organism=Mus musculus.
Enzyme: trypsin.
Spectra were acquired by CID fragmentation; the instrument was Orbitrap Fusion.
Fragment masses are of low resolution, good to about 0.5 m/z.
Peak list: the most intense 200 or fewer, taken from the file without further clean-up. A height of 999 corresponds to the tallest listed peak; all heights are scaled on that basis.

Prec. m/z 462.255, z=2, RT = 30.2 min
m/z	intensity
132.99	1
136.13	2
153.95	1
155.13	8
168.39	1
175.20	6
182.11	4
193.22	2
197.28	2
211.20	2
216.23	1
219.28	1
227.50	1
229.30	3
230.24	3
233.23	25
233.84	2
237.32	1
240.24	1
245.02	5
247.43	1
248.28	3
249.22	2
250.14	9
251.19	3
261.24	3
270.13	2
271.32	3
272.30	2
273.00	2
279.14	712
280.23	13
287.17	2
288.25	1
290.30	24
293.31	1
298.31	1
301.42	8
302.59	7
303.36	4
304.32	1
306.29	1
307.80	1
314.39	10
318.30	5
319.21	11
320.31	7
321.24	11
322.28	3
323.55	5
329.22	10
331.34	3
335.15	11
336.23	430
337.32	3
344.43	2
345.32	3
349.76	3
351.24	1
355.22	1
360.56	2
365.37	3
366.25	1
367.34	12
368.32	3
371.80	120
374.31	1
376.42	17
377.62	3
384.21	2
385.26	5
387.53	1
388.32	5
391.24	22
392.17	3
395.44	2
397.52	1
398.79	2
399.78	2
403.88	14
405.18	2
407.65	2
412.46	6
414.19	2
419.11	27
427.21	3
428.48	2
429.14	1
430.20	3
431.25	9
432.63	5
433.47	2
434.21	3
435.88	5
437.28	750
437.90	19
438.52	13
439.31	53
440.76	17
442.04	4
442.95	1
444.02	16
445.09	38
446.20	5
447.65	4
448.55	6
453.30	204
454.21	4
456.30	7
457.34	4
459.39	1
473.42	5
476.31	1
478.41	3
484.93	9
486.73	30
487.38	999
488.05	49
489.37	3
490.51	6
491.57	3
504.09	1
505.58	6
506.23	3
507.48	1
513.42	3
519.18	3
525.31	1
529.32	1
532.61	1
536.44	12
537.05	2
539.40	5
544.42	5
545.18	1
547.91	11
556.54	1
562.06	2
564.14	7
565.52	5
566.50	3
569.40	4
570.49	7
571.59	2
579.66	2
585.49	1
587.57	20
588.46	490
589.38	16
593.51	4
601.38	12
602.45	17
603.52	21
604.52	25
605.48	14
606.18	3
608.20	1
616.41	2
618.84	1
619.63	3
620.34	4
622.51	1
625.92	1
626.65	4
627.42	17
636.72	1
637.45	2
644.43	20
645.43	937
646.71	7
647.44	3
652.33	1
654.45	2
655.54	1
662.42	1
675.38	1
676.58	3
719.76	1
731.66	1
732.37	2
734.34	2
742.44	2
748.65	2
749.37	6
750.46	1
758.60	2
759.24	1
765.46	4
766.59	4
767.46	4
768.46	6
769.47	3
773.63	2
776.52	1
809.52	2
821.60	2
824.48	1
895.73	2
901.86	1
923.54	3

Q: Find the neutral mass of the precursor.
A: The calculation (m/z − 1.00728) × 2 returns 922.495 Da.

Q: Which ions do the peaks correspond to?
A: {"487.38": "b3", "645.43": "b5", "437.28": "y4", "279.14": "y2", "588.46": "b4", "336.23": "y3", "453.30": "precursor-H2O 2+", "371.80": "b6 2+", "589.38": "b4 iso1"}

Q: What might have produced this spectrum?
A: {"(tmt)-TGVTGPY": "very likely, 95%"}

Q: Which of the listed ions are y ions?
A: y2, y3 and y4.

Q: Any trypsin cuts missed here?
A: The peptide contains none.